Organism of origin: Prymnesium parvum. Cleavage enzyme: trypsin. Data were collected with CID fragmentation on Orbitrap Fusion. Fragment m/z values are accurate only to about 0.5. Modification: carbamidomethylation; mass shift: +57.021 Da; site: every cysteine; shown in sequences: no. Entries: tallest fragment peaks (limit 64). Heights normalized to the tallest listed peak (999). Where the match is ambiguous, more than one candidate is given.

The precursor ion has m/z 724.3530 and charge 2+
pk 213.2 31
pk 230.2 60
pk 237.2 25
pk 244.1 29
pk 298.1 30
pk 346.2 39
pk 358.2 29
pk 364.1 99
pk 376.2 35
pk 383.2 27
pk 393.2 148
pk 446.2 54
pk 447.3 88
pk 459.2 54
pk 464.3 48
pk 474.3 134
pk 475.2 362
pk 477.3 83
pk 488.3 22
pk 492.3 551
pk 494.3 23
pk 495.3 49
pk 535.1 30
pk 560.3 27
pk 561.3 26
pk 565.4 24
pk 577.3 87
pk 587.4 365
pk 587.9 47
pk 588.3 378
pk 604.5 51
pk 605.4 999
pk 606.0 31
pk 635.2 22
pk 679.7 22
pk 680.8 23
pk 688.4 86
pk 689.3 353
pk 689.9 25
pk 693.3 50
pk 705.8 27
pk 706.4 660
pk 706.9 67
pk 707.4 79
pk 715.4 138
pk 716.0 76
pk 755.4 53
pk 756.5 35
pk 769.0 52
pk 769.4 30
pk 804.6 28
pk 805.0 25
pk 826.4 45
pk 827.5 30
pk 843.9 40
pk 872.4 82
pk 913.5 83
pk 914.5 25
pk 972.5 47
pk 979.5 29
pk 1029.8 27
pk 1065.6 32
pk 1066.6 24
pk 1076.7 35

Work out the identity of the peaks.
* 244.1 = y2
* 446.2 = y4
* 755.4 = y7
* 826.4 = y8
* 913.5 = y9
* 1076.7 = y10
* 689.3 = y13++
* 535.1 = b5
* 693.3 = b7
* 605.4 = b6-NH3
* 715.4 = prec-H2O++
* 827.5 = y8 iso1
* 914.5 = y9 iso1

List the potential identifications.
1. ANDAYSAPLVSDPK, probability 98%